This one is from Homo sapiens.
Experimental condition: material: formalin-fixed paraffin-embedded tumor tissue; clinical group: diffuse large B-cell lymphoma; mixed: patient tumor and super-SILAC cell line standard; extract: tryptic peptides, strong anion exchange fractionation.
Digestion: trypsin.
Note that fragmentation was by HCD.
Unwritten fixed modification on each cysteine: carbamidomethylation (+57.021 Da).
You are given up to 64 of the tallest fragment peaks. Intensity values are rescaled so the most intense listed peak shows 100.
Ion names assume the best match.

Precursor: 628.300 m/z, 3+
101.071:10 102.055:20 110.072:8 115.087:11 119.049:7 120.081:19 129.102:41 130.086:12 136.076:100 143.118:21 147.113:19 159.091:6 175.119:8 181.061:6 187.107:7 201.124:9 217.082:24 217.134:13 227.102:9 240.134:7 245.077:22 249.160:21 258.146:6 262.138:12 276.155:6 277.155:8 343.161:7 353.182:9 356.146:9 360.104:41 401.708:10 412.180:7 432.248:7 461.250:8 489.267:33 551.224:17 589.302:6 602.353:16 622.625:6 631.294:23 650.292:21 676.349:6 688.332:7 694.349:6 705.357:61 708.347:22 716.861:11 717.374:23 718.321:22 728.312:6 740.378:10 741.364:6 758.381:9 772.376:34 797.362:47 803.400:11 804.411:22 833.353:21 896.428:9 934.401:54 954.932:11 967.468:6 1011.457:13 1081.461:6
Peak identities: 147.113 [y1 +K]; 276.155 [y2 +E]; 631.294 [y5 +PEE]; 718.321 [y6 +S]; 833.353 [y7 +D]; 934.401 [y8 +T]; 1081.461 [y9 +F]; 277.155 [b2 +YL]; 705.357 [b6]; 353.182 [b6++]; 401.708 [b7++ +P]; 129.102 [y1-H2O]; 130.086 [y1-NH3]; 258.146 [y2-H2O]; 688.332 [b6-NH3]; 249.160 [a2]; 622.625 [precursor-NH3+++]; 356.146 [internal PEE]; 102.055 [E immonium]; 120.081 [F immonium]; 136.076 [Y immonium]
Sequence: YLKGENPFTDSPEEEK
Est. probability: 0.99
Mods: none; Theoretical neutral mass: 1881.8632 Da; Protein match: A-kinase anchor protein 8-like (AKAP8L, Q9ULX6); Species: Homo sapiens; Neutral mass: 1881.878 Da